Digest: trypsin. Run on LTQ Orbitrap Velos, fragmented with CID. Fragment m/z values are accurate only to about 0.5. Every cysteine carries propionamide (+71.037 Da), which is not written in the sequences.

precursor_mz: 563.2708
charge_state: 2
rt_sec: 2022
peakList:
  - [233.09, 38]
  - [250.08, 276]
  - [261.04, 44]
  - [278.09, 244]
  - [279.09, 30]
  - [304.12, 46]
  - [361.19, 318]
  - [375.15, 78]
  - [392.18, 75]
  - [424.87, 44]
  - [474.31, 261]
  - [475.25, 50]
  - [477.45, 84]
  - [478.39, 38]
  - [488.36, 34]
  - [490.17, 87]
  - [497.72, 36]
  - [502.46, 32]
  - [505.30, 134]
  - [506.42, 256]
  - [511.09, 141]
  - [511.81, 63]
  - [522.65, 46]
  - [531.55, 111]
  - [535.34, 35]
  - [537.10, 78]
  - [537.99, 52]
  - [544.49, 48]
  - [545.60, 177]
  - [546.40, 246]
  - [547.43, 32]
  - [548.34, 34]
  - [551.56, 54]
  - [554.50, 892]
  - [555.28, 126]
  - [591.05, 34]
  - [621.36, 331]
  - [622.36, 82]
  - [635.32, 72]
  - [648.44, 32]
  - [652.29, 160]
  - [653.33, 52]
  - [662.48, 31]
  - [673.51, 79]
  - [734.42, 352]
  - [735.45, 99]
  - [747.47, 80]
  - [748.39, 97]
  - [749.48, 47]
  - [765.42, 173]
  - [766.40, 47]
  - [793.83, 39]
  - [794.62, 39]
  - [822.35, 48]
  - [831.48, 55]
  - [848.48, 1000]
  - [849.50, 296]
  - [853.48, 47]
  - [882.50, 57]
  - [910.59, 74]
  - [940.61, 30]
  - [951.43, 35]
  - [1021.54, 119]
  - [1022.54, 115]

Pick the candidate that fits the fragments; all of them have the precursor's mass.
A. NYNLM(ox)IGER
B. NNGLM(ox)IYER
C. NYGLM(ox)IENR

Option: A; peptide: NYNLM(ox)IGER.

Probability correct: 0.99
Peaks accounted for: y7 = 848.48, precursor-H2O^2 = 554.50, y6 = 734.42, y5 = 621.36, y3 = 361.19, y7 isotope = 849.50, a2 = 250.08, y4 = 474.31, y8^2 = 506.42, b2 = 278.09, b6 = 765.42, b5 = 652.29, b4 = 505.30, y6 isotope = 735.45, b6-NH3 = 748.39, y5 isotope = 622.36, b6-H2O = 747.47, b3-NH3 = 375.15, b3 = 392.18, b5-NH3 = 635.32, y7-NH3 = 831.48, b5 isotope = 653.33, y4 isotope = 475.25, b7 = 822.35, b6-NH3 isotope = 749.48, b6 isotope = 766.40, y2 = 304.12, b2-NH3 = 261.04, y7^2 = 424.87, b8 = 951.43, b4-NH3 = 488.36